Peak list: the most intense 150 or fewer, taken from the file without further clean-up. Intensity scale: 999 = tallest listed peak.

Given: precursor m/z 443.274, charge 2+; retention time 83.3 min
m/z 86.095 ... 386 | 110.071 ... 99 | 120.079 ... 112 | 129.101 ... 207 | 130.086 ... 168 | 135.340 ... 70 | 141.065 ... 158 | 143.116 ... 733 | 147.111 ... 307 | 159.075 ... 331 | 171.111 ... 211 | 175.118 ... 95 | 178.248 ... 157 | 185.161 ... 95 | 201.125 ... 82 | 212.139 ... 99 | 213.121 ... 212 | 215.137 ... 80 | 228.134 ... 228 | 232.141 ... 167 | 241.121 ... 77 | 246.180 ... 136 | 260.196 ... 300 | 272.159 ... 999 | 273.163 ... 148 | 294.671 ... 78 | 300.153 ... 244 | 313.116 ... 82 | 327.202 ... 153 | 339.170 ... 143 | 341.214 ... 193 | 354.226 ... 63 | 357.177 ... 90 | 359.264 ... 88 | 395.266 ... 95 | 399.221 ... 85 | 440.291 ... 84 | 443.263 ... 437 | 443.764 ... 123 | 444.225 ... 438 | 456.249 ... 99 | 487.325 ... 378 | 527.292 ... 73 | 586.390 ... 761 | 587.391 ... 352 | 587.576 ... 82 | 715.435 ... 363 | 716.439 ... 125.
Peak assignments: 147.111 is y1 +K | 246.180 is y2 +V | 359.264 is y3 +L | 586.390 is y5 +LN | 715.435 is y6 +E | 171.111 is b2 +GL | 300.153 is b3 +E | 129.101 is y1-H2O | 130.086 is y1-NH3 | 143.116 is a2 | 272.159 is a3 | 228.134 is internal-LN | 327.202 is internal-NLV | 341.214 is internal-LNL | 357.177 is internal-ELN | 86.095 is imm(L/I) | 273.163 is a3+i | 587.391 is y5+i | 716.439 is y6+i
Proposed peptide: GLELNLVK
Match probability: 0.95
PTMs: none
Intensity explained: 57%
Bonds covered: 5 of 7
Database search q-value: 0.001
Neutral mass: 884.533 Da
Order not shown by the fragments: G1-L2, L4-N5

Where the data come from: Recorded for this sample: organism: Saccharomyces cerevisiae. The proteins underwent trypsin digestion. Fragment ions were generated by HCD.